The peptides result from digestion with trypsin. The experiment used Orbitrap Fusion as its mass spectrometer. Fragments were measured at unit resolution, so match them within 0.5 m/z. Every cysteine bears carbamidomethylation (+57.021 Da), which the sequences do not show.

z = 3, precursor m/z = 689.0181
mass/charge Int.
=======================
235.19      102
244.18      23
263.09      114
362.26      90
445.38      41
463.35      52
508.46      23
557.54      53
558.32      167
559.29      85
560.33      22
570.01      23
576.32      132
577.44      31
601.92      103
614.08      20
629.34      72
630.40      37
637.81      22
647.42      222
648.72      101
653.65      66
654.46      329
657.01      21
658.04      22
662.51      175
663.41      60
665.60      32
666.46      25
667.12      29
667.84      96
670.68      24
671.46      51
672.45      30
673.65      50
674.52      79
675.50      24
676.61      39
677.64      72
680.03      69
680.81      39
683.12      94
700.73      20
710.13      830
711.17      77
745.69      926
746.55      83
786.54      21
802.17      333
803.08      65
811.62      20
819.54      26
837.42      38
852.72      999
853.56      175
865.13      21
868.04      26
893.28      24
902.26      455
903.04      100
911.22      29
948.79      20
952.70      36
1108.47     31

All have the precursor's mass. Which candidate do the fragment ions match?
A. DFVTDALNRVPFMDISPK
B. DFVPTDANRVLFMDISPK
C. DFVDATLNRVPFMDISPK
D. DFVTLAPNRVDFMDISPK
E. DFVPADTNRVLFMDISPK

Chosen: D (DFVTLAPNRVDFMDISPK). Matched b and y ions: 12 for A, 15 for B, 10 for C, 18 for D and 14 for E.

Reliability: very high
Peaks accounted for: y2 = 244.18, y5 = 559.29, y7 = 837.42, y12++ = 710.13, y13++ = 745.69, y14++ = 802.17, y15++ = 852.72, y16++ = 902.26, y16+++ = 601.92, b2 = 263.09, b3 = 362.26, b4 = 463.35, b5 = 576.32, b6 = 647.42, b15++ = 868.04, b5-H2O = 558.32, b6-H2O = 629.34, a2 = 235.19, parent-H2O+++ = 683.12, y5 M+1 = 560.33, b5 M+1 = 577.44, b6-H2O M+1 = 630.40